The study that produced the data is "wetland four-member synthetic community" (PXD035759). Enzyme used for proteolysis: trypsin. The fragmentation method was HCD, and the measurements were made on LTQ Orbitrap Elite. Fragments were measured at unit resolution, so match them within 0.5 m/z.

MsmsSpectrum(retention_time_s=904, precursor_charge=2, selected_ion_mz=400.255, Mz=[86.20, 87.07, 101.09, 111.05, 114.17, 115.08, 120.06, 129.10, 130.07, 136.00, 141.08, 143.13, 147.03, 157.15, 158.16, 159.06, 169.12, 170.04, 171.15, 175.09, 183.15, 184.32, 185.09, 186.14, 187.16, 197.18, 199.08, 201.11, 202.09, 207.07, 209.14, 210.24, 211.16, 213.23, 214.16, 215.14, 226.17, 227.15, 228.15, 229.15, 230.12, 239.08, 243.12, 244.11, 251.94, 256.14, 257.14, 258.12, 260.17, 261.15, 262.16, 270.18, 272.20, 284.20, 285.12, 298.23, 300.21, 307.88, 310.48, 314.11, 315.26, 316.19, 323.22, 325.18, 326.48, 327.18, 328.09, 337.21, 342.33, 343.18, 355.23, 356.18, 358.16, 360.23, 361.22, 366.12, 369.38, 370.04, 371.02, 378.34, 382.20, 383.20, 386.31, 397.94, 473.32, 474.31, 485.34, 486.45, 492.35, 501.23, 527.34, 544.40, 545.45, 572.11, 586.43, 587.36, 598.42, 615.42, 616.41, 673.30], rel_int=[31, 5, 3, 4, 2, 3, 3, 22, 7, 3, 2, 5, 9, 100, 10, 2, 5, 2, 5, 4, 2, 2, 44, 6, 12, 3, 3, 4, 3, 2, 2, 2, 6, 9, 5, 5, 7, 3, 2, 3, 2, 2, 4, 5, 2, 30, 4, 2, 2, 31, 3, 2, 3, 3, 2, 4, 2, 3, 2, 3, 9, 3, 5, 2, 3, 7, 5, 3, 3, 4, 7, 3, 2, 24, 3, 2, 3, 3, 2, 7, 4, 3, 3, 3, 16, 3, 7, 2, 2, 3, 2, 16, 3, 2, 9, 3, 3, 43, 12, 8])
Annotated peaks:
mz,ion
147.03,y1+
261.15,y2+
360.23,y3+
473.32,y4+
544.40,y5+
615.42,y6+
185.09,b2+
256.14,b3+
327.18,b4+
129.10,y1-H2O+
243.12,y2-H2O+
244.11,y2-NH3+
343.18,y3-NH3+
157.15,a2+
86.20,immonium L/I
361.22,y3+ 13C
474.31,y4+ 13C
545.45,y5+ 13C
616.41,y6+ 13C
Call: AIAAIVNK
Assignment confidence: 99%
Also possible: -
Monoisotopic mass: 798.4963 Da | Intensity explained: 57% | Cleavages seen: 6 of 7 | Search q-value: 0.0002 | Protein match: 2-amino-3,7-dideoxy-D-threo-hept-6-ulosonate synthase (aroA', F4BV07) | Protein's organism: Methanothrix soehngenii